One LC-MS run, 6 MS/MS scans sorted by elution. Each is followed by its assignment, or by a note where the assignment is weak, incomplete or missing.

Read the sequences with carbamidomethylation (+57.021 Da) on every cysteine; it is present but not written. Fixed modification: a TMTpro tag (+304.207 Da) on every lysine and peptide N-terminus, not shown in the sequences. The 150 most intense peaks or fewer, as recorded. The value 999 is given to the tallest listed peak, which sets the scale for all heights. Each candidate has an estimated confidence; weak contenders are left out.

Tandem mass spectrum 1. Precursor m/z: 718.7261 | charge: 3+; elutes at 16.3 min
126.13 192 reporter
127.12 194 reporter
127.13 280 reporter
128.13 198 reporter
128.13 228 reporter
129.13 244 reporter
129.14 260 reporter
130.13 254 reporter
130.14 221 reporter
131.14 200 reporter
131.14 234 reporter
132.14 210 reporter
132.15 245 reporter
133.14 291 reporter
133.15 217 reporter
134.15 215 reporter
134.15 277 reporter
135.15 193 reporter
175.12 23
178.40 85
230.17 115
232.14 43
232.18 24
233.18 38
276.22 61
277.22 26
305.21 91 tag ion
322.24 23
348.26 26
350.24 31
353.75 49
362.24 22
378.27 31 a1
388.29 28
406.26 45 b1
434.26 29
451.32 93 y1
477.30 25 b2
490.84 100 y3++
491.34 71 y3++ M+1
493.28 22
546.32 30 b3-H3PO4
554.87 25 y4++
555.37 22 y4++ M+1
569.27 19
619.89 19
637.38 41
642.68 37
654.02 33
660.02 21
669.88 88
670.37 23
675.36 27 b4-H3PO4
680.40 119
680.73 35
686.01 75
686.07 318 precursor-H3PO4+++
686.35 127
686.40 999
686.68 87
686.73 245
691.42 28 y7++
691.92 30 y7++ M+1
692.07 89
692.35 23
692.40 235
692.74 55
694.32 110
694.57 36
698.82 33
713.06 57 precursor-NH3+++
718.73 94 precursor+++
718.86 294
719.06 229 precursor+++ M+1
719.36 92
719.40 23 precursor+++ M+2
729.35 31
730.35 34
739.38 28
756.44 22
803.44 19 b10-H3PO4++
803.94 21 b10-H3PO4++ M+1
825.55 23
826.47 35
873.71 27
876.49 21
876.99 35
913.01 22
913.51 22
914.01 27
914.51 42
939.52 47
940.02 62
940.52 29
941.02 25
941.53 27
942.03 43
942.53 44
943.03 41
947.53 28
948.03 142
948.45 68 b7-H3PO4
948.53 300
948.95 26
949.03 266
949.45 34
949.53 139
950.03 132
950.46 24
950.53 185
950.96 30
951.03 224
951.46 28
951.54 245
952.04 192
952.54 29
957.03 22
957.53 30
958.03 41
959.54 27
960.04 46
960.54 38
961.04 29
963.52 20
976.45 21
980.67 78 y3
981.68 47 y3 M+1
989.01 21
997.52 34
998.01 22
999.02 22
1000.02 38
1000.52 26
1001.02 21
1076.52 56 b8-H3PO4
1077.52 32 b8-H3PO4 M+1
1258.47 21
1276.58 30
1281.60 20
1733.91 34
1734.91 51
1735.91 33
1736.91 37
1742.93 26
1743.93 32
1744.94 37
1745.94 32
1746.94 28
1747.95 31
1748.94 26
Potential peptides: {"TAS[Phospho]EGSEQPKK": 0.95}
Share of listed intensity explained: 45%

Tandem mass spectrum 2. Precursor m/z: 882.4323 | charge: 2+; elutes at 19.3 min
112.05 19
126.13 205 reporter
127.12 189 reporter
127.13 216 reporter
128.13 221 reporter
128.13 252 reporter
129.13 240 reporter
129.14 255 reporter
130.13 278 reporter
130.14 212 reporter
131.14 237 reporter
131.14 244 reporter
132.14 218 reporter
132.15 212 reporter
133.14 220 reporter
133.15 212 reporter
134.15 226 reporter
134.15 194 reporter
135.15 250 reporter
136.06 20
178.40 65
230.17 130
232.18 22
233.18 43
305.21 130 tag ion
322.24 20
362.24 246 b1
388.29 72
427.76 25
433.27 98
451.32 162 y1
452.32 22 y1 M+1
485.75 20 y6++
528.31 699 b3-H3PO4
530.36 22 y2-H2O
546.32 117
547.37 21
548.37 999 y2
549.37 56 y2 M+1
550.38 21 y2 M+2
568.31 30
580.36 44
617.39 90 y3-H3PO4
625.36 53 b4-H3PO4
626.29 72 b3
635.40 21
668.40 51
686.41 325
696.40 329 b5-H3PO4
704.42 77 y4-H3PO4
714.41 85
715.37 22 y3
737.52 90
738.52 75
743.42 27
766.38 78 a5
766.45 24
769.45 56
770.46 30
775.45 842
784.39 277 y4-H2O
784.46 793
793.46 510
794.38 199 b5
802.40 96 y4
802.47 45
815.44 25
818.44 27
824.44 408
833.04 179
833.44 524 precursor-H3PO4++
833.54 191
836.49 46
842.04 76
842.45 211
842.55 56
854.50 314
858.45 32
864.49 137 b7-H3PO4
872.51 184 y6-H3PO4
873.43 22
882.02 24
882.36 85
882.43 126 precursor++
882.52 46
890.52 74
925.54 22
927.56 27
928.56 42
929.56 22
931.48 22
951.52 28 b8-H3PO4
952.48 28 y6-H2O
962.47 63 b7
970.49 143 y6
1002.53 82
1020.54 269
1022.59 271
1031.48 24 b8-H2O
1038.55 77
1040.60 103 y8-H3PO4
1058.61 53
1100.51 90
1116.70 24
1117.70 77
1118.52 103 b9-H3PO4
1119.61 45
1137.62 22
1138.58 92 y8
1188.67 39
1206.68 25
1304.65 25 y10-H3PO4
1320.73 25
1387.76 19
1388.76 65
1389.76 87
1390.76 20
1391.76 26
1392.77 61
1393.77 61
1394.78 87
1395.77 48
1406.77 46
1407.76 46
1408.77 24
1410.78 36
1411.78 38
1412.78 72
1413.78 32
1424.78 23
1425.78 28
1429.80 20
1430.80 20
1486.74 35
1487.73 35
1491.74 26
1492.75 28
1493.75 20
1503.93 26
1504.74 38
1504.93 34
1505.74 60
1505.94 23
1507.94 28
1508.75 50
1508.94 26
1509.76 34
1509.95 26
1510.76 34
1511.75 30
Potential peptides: {"GPS[Phospho]PAPASS[Phospho]PK": 0.99}
Share of listed intensity explained: 53%

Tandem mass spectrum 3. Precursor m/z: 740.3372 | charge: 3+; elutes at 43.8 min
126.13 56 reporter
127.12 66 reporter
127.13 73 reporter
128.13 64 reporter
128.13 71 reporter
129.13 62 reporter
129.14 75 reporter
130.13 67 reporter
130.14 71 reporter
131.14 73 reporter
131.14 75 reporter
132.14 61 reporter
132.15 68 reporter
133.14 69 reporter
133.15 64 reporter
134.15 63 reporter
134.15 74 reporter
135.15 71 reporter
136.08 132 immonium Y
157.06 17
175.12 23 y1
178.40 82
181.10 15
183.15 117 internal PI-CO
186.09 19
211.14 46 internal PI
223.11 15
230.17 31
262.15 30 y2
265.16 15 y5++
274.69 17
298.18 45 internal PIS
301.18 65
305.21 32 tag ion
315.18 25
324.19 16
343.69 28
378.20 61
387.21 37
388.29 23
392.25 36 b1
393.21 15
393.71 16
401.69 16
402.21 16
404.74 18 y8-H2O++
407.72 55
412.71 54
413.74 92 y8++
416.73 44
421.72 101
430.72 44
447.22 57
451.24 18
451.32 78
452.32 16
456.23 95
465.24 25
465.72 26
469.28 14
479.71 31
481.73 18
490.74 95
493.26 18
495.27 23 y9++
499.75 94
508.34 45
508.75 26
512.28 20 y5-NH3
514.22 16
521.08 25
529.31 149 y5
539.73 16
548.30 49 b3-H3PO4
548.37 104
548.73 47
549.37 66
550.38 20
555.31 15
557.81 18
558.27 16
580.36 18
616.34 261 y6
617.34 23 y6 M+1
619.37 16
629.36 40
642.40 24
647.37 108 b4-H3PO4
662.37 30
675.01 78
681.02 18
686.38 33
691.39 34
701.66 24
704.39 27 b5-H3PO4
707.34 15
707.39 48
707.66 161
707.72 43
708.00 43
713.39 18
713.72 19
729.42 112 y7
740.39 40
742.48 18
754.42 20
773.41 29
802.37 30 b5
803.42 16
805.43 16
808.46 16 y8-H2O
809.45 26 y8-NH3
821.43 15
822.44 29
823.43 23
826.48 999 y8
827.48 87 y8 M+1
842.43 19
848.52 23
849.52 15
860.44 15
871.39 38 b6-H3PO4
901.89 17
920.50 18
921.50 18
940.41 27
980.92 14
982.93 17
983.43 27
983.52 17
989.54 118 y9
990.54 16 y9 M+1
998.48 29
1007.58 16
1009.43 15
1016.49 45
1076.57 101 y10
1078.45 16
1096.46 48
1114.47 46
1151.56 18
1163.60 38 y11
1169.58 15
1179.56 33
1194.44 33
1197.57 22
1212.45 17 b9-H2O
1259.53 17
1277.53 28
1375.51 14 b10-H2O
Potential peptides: {"SSS[Phospho]VGS[Phospho]SSSYPISPAVSR": 0.45, "SS[Phospho]SVGS[Phospho]SSSYPISPAVSR": 0.35, "SSS[Phospho]VGSS[Phospho]SSYPISPAVSR": 0.10, "SS[Phospho]SVGSS[Phospho]SSYPISPAVSR": 0.10}
These differ only in where the modification sits.

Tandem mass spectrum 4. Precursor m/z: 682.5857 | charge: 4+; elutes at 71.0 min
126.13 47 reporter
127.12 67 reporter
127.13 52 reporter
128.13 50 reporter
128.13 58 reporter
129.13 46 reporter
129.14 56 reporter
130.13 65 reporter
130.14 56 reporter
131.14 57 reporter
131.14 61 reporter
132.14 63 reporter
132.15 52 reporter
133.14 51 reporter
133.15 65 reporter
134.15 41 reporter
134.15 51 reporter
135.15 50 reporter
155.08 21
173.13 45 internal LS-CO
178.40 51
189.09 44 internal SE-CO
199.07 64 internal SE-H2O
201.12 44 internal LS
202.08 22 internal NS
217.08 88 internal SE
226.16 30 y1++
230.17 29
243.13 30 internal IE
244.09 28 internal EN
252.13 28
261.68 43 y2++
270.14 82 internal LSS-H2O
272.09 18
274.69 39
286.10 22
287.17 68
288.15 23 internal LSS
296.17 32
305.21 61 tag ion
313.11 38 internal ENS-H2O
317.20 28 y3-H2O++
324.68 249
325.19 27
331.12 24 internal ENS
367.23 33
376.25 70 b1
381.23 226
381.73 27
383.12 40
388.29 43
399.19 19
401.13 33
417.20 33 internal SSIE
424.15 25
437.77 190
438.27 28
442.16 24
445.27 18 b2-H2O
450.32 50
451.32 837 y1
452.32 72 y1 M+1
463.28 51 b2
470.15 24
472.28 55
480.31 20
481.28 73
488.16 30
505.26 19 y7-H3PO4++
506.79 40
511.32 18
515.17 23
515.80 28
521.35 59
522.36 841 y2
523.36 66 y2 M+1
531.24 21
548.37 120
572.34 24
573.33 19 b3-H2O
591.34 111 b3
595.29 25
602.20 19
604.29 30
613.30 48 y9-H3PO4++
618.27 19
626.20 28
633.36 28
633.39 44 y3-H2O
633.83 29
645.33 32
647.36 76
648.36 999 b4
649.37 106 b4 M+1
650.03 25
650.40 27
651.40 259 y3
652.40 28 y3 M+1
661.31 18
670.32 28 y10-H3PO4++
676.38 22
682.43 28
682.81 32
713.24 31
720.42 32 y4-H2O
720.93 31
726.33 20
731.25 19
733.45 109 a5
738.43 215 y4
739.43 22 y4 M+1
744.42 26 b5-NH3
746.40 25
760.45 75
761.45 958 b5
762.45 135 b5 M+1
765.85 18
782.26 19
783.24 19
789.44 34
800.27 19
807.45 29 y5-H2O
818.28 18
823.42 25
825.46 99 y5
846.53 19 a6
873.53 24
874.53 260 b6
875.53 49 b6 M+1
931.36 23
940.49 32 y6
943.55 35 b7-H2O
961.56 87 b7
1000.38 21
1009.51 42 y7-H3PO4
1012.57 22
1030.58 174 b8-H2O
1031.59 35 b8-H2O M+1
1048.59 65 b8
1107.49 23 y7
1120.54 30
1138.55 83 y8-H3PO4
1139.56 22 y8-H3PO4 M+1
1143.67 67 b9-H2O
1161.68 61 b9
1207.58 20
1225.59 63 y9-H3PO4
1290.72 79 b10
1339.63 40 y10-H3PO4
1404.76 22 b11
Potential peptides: {"ASQGLLSSIENSES[Phospho]DSSEAK": 0.95}
Share of listed intensity explained: 75%

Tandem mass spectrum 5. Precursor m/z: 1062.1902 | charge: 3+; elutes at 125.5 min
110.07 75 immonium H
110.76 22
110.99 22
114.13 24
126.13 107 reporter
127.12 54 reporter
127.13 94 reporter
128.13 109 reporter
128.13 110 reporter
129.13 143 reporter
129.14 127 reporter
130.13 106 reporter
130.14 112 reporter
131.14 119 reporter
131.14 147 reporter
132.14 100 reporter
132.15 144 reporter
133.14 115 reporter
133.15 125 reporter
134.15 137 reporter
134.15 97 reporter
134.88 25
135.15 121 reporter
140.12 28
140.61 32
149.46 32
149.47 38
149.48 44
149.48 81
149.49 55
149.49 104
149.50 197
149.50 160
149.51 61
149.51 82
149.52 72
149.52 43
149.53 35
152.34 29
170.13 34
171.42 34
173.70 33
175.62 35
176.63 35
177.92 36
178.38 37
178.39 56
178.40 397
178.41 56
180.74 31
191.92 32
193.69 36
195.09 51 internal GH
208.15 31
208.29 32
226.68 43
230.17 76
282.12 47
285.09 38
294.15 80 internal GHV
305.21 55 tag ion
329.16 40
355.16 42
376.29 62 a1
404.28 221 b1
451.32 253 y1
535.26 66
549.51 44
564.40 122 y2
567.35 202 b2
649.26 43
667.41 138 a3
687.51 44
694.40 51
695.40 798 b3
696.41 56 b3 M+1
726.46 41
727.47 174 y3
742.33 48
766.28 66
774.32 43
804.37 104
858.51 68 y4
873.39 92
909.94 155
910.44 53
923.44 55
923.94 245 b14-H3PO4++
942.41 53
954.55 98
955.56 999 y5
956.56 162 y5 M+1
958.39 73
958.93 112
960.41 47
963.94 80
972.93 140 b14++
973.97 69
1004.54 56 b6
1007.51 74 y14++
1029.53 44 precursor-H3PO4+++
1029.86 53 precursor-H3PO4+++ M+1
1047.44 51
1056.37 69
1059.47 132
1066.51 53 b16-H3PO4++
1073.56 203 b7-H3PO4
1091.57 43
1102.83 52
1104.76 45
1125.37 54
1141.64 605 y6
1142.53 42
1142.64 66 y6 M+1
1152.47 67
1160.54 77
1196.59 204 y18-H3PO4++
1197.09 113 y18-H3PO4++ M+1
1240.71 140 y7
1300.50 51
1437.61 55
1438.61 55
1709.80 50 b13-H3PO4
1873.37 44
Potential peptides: {"VYQPPDS[Phospho]PGYFDGHVWPMYLK": 0.99}
Share of listed intensity explained: 62%

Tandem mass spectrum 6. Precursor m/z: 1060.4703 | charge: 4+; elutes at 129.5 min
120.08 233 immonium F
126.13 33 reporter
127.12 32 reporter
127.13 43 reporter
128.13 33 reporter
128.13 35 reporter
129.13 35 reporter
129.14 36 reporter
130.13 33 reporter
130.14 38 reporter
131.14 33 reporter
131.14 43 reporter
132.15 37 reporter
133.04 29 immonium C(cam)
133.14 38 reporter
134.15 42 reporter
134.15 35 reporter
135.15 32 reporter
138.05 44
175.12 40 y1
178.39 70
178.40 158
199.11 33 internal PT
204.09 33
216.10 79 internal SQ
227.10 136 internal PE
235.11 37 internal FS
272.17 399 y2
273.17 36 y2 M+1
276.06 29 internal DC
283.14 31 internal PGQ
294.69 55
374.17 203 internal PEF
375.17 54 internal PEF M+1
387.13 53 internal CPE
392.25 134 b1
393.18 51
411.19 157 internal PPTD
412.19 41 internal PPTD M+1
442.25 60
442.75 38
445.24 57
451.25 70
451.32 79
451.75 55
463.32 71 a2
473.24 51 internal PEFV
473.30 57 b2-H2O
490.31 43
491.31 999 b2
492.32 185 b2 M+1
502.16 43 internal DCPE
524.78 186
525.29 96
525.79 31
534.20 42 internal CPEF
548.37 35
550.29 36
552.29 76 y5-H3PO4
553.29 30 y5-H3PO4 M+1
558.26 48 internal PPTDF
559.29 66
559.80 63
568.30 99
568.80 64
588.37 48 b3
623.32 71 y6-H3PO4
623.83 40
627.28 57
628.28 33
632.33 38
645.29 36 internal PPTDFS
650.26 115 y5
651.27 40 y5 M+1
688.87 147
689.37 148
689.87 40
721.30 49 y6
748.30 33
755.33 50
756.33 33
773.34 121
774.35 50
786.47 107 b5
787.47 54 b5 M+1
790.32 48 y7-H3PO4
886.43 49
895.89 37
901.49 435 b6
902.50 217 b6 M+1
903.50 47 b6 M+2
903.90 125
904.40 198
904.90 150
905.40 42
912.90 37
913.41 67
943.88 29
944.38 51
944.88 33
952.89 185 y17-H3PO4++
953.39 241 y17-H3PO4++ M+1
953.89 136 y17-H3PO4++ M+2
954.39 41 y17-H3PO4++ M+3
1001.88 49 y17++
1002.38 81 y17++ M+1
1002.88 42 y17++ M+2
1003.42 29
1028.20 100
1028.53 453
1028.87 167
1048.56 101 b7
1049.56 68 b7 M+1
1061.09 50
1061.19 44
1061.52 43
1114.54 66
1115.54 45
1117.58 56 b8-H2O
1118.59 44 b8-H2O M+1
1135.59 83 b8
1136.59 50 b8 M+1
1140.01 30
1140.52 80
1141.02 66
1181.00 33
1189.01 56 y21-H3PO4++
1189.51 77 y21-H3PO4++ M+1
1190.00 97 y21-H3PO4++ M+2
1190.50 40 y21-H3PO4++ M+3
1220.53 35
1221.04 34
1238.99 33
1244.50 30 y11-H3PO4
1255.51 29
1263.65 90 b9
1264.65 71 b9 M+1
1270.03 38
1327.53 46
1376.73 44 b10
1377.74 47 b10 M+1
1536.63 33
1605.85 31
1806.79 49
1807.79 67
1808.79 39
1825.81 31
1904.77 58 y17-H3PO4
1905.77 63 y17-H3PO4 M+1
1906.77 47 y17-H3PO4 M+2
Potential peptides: {"SVPPTDFSQLIDCPEFVPGQAFCSHTES[Phospho]APNS[Phospho]PR": 0.95}
Share of listed intensity explained: 60%

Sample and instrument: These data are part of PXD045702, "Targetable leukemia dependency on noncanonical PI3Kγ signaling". Sample origin: Homo sapiens. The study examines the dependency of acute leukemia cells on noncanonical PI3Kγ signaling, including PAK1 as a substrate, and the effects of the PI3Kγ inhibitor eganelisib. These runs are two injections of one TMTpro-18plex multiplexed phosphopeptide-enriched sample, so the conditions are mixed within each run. Urea lysis, reduction/alkylation, LysC/trypsin digestion, TMTpro-18plex labelling, Fe-NTA phosphopeptide enrichment (mini-phos), StageTip desalting; nanoLC on Accucore C18 column, Orbitrap Fusion Lumos with FAIMSpro, high-resolution MS2. Proteins were cut into peptides with trypsin. The instrument was Orbitrap Fusion Lumos, and the fragmentation method was HCD.